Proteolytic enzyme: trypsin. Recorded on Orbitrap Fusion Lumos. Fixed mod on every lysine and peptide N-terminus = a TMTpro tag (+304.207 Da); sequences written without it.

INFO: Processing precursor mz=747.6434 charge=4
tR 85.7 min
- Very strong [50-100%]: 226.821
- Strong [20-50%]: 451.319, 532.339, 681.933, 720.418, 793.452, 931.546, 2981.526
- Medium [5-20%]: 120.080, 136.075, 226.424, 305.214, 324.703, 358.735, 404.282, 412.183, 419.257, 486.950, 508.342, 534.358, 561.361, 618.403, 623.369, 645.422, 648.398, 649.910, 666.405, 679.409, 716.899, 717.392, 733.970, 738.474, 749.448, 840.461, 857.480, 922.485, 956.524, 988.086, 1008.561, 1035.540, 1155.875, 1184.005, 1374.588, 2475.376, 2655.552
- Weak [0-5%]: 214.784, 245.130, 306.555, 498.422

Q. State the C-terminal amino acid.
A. That is lysine (K).

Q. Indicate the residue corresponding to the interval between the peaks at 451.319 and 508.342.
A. They sit 57.023 apart, and that matches glycine (G) (residue mass 57.021).

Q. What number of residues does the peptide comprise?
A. 22 residues long.

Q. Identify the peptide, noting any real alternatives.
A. NLFGGYTSPAENPAFFLHPDGK, confident, 99%

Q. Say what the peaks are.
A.
| m/z | ion |
|---|---|
| 720.42 | y(4) |
| 793.45 | b(5) |
| 532.34 | b(2) |
| 451.32 | y(1) |
| 136.08 | imm(Y) |
| 857.48 | y(5) |
| 716.90 | y(10)^2+ |
| 120.08 | imm(F) |
| 508.34 | y(2) |
| 679.41 | b(3) |
| 305.21 | intact tag |
| 922.49 | y(14)^2+ |
| 412.18 | int PAEN |
| 956.52 | b(6) |
| 623.37 | y(3) |
| 419.26 | b(1) |
| 840.46 | y(5)-NH3 |

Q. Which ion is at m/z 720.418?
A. The ion observed at m/z 720.418 is y(4). It represents the last 4 residues (PDGK), charge 1+.

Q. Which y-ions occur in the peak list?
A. y1, y2, y3, y4, y5, y10 and y14.

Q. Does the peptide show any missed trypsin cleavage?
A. It has none.